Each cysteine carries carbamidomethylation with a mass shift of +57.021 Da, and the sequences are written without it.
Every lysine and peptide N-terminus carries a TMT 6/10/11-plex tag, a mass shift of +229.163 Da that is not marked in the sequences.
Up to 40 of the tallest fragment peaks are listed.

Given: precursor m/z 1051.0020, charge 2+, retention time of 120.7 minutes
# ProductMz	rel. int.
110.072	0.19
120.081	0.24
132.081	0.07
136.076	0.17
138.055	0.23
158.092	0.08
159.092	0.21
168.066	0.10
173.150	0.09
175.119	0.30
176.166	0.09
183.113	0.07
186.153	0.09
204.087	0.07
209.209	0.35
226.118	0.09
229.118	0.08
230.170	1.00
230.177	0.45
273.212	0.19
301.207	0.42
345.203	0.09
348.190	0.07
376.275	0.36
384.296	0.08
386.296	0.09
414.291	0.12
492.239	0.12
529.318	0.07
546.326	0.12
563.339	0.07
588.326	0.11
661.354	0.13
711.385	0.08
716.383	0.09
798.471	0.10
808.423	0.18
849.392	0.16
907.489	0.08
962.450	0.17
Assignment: ALCSFVTEDEVEWMR (almost certain)
Molecular formula: C89[13C]4H142N21[15N]O29S2 | Precursor mass error: +1.7 ppm | Matched intensity: 51% | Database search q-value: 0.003 | From protein: Small ribosomal subunit protein uS9m (MRPS9, P82933)
Fragment matches: 120.081 imm. F; 158.092 y1-17; 159.092 imm. W; 175.119 y1; 230.170 tag ion; 273.212 a1; 301.207 b1; 348.190 int. FVT; 386.296 a2; 414.291 b2; 492.239 y3; 546.326 a3; 661.354 b4; 808.423 b5; 849.392 y6; 907.489 b6

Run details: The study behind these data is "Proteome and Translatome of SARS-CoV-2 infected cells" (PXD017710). Sample from Homo sapiens. Sample details: run type: fraction series; material: cells; fraction: 4. Protease used: trypsin. Instrument and fragmentation method: Q Exactive HF, HCD.